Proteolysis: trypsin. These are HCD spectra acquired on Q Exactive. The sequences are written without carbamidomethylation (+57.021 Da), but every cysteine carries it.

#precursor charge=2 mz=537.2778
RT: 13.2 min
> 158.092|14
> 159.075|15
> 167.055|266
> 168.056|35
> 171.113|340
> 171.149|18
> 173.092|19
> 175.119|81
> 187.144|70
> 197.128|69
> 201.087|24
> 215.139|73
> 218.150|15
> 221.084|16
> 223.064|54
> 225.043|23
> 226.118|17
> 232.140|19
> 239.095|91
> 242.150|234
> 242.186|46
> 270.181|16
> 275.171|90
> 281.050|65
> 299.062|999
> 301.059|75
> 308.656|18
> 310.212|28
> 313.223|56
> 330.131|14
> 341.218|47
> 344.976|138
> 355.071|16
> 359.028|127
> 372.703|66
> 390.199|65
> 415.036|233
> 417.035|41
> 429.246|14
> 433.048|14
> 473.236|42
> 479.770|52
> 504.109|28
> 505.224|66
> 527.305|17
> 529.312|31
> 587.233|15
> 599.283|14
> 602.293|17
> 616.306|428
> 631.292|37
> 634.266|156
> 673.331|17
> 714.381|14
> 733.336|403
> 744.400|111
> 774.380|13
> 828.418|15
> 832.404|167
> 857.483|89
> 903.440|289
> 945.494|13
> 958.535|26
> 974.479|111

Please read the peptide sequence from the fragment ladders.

For the precursor at m/z 537.2778 in charge state 2+, the neutral mass is 1072.541 Da.

The y series is read from the C-terminus and starts from water plus a proton (19.018):
y2 218.150: +199.132 = a gap (could be A + K, in either order)
y3 275.171: +57.021 = G
y4 390.199: +115.028 = D
y5 505.224: +115.025 = D
y6 634.266: +129.042 = E
y7 733.336: +99.070 = V
y8 832.404: +99.068 = V
y9 903.440: +71.036 = A
y10 974.479: +71.039 = A
Intact peptide (MH+) less the final y ion: 99.07 = V

Here is the b series, read from the N-terminus and starting from a proton (1.007):
b2 171.113: +170.106 = a gap (could be A + V, or G + L/I, in either order)
b3 242.150: +71.037 = A
b4 341.218: +99.068 = V

Putting the steps together: VAAVVEDDG[gap 199.132]. This is not a full sequence.

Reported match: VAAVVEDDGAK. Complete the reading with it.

The gap of 199.132 is AK, calculated 199.132.
The peptide's calculated mass is 1072.540 Da.

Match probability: 0.99
Peaks accounted for:
171.113  b2
218.150  y2
242.150  b3
270.181  int(AVV)
275.171  y3
313.223  a4
341.218  b4
390.199  y4
505.224  y5
634.266  y6
733.336  y7
832.404  y8
903.440  y9
974.479  y10
Looks chimeric with: ITIKPQTDR (2+, m/z 536.31): y1 175.119, b2 215.139, y5 616.306, y6 744.400, y7 857.483, y8 958.535